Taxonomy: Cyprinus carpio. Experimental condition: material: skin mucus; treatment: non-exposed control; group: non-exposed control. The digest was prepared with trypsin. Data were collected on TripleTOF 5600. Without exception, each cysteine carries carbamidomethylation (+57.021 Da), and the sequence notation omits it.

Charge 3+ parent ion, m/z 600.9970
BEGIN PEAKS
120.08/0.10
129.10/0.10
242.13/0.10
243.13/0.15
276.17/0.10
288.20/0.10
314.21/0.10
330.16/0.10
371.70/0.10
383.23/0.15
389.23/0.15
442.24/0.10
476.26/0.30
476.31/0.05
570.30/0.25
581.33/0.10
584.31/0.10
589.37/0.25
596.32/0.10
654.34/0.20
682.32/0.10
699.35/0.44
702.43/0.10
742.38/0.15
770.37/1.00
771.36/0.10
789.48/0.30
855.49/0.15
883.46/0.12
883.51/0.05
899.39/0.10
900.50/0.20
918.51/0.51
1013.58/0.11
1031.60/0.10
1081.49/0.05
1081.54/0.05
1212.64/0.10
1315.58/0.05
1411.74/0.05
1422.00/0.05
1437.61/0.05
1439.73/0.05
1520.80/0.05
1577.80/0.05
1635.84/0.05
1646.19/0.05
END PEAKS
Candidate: DGRLQEAIESLLSLEK, probability 99%
Error: +3.5 ppm; Matched intensity: 62%; Bond coverage: 8 of 15; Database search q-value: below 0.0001; Measured neutral mass: 1799.969 Da; Order not shown by the fragments: D1-L4, L12-K16
Peak assignments:
y5: 589.37
y6: 702.43
y7: 789.48
y8: 918.51
y9: 1031.60
b4: 442.24
b5: 570.30
b6: 699.35
b7: 770.37
b8: 883.46
b11: 1212.64
y1-H2O: 129.10
y8-H2O: 900.50
y9-H2O: 1013.58
b6-NH3: 682.32
b10-H2O: 1081.54
a7: 742.38
int. IE: 243.13
int. SLL: 314.21